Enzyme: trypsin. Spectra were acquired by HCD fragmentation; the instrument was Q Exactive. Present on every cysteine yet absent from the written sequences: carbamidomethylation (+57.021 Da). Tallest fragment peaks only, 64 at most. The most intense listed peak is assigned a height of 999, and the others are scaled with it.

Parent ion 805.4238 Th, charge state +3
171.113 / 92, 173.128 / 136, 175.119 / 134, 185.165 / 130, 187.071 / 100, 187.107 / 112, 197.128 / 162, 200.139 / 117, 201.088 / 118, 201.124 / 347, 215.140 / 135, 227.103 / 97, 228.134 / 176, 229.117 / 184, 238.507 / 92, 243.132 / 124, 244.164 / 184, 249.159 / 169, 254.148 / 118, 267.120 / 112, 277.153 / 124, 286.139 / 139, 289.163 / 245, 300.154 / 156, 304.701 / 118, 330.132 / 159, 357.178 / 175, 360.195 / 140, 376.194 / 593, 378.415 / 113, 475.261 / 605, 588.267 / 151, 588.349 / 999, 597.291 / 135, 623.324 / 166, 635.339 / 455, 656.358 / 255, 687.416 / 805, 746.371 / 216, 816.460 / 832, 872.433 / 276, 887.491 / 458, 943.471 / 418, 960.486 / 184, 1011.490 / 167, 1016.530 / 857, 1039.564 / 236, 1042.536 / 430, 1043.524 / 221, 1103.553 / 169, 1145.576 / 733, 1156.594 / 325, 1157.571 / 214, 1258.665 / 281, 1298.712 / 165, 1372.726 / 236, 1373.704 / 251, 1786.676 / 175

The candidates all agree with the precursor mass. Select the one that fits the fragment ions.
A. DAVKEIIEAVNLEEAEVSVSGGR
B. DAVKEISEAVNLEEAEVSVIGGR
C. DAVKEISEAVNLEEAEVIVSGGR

Answer C: DAVKEISEAVNLEEAEVIVSGGR. Count of matched b and y ions: 7 for A, 18 for B and 20 for C.

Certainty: very high, 99%
Labelled peaks: 175.119 -> y1 | 289.163 -> y3 | 376.194 -> y4 | 475.261 -> y5 | 588.349 -> y6 | 687.416 -> y7 | 816.460 -> y8 | 887.491 -> y9 | 1016.530 -> y10 | 1145.576 -> y11 | 1258.665 -> y12 | 1372.726 -> y13 | 187.071 -> b2 | 286.139 -> b3 | 656.358 -> b6 | 872.433 -> b8 | 943.471 -> b9 | 1042.536 -> b10 | 1156.594 -> b11 | 635.339 -> b12²⁺ | 171.113 -> internal-AV | 173.128 -> internal-IS-CO | 187.107 -> internal-VS | 200.139 -> internal-NL-CO | 201.088 -> internal-EA | 201.124 -> internal-IS | 215.140 -> internal-EI-CO | 228.134 -> internal-NL | 229.117 -> internal-EV | 243.132 -> internal-EI | 300.154 -> internal-EAV | 330.132 -> internal-EEA | 357.178 -> internal-NLE